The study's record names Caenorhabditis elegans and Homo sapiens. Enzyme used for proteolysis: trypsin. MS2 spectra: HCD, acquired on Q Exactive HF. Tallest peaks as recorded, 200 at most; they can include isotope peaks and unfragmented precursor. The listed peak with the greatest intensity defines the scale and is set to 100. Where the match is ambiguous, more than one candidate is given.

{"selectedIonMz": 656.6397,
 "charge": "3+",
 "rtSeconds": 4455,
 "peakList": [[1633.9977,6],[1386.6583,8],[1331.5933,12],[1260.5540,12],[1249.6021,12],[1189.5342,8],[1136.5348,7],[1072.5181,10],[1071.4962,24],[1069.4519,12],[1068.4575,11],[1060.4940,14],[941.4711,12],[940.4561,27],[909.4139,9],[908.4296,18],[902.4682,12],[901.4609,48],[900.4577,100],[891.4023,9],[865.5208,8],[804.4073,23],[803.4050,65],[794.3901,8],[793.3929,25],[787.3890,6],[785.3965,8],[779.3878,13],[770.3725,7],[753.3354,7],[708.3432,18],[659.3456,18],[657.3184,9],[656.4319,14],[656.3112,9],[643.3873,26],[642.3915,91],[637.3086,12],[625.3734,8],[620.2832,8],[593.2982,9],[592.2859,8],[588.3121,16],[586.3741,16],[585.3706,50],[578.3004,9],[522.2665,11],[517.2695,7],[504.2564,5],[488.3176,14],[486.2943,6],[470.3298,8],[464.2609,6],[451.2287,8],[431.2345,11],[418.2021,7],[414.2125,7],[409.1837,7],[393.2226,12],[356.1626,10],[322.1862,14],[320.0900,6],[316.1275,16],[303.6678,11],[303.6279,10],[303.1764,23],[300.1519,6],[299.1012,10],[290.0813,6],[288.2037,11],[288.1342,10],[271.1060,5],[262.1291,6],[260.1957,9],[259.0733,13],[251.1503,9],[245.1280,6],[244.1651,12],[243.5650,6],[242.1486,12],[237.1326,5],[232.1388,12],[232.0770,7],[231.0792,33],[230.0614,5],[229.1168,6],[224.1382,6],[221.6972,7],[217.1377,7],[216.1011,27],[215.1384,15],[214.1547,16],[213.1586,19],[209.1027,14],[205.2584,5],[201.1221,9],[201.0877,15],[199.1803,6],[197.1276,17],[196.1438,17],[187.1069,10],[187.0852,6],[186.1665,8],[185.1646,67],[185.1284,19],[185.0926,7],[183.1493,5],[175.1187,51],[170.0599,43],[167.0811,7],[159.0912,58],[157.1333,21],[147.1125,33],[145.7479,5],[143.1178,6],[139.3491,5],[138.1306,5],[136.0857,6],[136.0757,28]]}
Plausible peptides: none found